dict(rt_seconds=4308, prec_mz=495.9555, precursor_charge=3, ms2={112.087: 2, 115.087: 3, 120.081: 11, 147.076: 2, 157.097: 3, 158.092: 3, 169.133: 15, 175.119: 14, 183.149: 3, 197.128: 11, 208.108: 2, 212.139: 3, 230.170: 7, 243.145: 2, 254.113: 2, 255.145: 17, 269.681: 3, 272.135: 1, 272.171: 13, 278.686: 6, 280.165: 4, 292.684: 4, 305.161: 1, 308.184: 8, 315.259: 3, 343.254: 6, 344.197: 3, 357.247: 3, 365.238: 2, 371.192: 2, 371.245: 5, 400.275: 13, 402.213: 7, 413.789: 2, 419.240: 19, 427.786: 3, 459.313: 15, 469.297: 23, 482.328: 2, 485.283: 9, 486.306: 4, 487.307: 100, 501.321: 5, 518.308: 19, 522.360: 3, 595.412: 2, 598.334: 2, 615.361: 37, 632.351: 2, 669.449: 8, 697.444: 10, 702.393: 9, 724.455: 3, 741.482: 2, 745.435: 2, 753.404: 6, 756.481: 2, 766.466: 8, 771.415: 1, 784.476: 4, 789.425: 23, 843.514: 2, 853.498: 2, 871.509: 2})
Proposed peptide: (tmt)-LGSPLSSPVFPR (confidence 0.99)
Modified residues: a TMT 6/10/11-plex tag on the N-terminus
Elemental formula: C66[13C]4H113N16[15N]O18
Precursor mass error: -7.2 ppm
Intensity explained: 82%
Bonds covered: 10 of 11
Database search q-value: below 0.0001
Protein: Desmin (DES, A0A3Q2H6B4)
Position in protein: 26-37
Protein's organism: Equus caballus
Order not fixed by the main ion series: P4-L5
Peak annotations: 175.119 -> y1, 272.171 -> y2, 419.240 -> y3, 518.308 -> y4, 615.361 -> y5, 308.184 -> y5++, 702.393 -> y6, 789.425 -> y7, 343.254 -> b1, 400.275 -> b2, 487.307 -> b3, 697.444 -> b5, 784.476 -> b6, 871.509 -> b7, 158.092 -> y1-NH3, 255.145 -> y2-NH3, 402.213 -> y3-NH3, 598.334 -> y5-NH3, 771.415 -> y7-H2O, 469.297 -> b3-H2O, 766.466 -> b6-H2O, 853.498 -> b7-H2O, 315.259 -> a1, 459.313 -> a3, 669.449 -> a5, 756.481 -> a6, 843.514 -> a7, 169.133 -> internal PV-CO, 197.128 -> internal PV, 344.197 -> internal PVF, 371.192 -> internal SSPV, 112.087 -> immonium R-NH3, 120.081 -> immonium F, 230.170 -> tag ion

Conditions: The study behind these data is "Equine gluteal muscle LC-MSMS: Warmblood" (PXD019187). Biological source: Equus caballus. Sample details: strain: Warmblood; material: gluteus medius muscle; mixed groups: myofibrillar myopathy and control horses in one TMT10 set; extract: RIPA buffer protein extract, tryptic peptides. Proteolytic enzyme: trypsin. The data come from Q Exactive HF.